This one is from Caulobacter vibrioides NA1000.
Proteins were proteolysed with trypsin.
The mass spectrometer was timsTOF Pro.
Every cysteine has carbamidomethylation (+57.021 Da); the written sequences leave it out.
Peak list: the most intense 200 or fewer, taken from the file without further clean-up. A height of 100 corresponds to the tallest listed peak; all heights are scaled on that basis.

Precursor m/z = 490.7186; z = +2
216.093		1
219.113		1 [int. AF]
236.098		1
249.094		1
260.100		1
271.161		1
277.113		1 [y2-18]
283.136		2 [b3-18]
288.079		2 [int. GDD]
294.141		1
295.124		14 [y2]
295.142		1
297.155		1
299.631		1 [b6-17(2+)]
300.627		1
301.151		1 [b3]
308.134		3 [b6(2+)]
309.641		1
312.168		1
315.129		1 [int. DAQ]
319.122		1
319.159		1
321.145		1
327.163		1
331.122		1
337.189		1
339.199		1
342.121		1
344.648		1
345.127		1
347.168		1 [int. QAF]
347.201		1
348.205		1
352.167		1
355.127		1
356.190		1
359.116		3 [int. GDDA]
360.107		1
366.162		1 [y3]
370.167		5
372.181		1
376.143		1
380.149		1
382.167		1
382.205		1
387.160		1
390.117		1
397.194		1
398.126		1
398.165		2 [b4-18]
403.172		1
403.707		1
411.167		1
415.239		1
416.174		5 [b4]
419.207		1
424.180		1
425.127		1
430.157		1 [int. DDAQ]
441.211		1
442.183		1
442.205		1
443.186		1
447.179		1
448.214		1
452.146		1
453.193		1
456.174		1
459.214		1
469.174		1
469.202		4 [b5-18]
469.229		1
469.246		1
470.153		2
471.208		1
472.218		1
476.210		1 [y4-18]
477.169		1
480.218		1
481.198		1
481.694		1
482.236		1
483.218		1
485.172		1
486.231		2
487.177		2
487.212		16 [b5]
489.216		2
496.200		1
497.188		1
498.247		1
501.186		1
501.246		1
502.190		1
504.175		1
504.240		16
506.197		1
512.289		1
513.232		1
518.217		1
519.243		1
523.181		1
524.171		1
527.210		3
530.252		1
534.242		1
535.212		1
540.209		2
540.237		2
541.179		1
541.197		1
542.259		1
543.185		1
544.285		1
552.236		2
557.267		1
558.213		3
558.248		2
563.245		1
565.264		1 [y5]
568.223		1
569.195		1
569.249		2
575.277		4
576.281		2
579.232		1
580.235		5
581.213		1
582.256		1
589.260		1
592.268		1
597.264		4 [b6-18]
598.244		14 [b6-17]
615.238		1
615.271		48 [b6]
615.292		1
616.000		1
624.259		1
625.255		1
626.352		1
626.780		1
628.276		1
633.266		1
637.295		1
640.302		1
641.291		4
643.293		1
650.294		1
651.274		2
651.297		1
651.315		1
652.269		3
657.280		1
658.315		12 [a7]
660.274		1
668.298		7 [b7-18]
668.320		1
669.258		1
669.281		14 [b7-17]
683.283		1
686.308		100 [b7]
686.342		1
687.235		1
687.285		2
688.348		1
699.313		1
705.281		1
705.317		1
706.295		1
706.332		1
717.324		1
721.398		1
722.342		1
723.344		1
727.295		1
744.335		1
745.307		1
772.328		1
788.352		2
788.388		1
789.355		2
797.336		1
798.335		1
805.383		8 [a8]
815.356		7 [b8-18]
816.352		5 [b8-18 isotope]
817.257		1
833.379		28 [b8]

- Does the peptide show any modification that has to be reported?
  Nope.

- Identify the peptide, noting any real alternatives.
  {"KGDDAQAFE": "confident"}

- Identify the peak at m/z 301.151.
  For m/z 301.151, the assignment is b3: the first 3 residues (KGD), charge 1+.

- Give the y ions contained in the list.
  y2, y3 and y5.

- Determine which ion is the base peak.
  The identity of the m/z 686.308 peak is b7: the first 7 residues (KGDDAQA), charge 1+.

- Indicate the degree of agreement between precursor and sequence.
  The expected m/z is 490.7196, making the error -2.1 ppm.